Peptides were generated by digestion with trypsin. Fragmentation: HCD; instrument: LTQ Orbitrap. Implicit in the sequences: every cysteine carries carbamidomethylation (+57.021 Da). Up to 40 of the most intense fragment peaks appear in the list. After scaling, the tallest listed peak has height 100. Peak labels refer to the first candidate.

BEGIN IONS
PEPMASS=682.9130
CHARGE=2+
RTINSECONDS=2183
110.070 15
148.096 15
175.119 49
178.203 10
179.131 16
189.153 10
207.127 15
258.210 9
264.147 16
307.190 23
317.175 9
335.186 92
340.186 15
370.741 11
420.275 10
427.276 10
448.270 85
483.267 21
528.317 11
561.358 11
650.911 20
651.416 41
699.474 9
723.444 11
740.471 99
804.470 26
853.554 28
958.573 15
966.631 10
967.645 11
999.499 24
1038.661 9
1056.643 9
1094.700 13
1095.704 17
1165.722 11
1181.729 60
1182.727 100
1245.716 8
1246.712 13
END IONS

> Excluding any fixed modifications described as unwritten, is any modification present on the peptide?
Yes. Mods: a deuterated dimethyl label on the N-terminus, a deuterated dimethyl label on K8 and oxidation on M11.

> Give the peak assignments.
175.119 y1 +R; 804.470 y6; 1245.716 y11; 207.127 b2 +[Dimethyl:2H(4)]-SS; 264.147 b3 +G; 335.186 b4 +A; 448.270 b5 +L; 561.358 b6 +L; 483.267 y4-64; 740.471 y6-64; 853.554 y7-64; 1094.700 y10-64; 1181.729 y11-64; 317.175 b4-18; 179.131 a2; 307.190 a4; 420.275 a5; 650.911 parent-64^2; 1095.704 y10-64 M+1

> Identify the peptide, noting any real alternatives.
[Dimethyl:2H(4)]-SSGALLPK[Dimethyl:2H(4)]PQM[Oxidation]R (90%)